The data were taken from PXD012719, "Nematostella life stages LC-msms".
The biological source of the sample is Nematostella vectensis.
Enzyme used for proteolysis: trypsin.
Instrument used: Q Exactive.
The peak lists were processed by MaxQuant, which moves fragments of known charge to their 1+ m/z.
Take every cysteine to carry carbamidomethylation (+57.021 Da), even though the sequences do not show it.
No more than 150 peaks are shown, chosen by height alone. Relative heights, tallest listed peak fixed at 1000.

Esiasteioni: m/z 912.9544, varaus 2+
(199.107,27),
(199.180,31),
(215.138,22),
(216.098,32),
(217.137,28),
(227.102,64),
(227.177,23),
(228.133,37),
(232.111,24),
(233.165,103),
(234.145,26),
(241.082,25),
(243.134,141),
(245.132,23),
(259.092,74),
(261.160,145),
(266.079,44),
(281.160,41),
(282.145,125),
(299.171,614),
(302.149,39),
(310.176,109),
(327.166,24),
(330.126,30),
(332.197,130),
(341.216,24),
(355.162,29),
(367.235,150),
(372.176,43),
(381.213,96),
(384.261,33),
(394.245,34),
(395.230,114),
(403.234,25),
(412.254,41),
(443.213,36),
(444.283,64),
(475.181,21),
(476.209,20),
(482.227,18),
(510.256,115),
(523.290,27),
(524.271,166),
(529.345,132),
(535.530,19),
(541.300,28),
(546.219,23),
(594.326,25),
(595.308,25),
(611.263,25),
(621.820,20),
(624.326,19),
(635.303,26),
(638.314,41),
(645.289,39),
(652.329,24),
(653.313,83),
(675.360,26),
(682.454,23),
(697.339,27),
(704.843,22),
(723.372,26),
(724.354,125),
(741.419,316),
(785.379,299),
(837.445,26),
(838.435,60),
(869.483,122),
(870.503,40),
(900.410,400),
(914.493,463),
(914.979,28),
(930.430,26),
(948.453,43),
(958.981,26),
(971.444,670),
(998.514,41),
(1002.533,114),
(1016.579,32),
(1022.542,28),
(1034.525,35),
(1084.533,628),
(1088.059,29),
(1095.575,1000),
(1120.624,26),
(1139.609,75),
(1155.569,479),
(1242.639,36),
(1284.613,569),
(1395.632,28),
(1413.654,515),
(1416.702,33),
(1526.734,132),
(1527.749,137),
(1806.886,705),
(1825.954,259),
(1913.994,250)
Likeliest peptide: QGLLEEALADFQEAYK (confidence 99%)
PTMs: none
Elemental formula: C82H125N19O28
Mass error: +0.1 ppm
Explained intensity: 53%
Bond coverage: 12 of 15
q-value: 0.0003
Order not shown by the fragments: Q1-L3, Y15-K16
Fragment ions: 310.18 y2 +YK, 381.21 y3 +A, 510.26 y4 +E, 638.31 y5 +Q, 785.38 y6 +F, 900.41 y7 +D, 971.44 y8 +A, 1084.53 y9 +L, 1155.57 y10 +A, 1284.61 y11 +E, 1413.65 y12 +E, 1526.73 y13 +L, 299.17 b3 +QGL, 412.25 b4 +L, 541.30 b5 +E, 1395.63 y12-H2O, 281.16 b3-H2O, 282.15 b3-NH3, 394.25 b4-H2O, 395.23 b4-NH3, 523.29 b5-H2O, 524.27 b5-NH3, 652.33 b6-H2O, 653.31 b6-NH3, 723.37 b7-H2O, 724.35 b7-NH3, 384.26 a4, 199.18 internal LL-CO, 215.14 internal LE-CO, 227.18 internal LL, 241.08 internal EE-H2O, 243.13 internal LE, 259.09 internal EE, 372.18 internal LEE, 443.21 internal LEEA, 1527.75 y13 isotope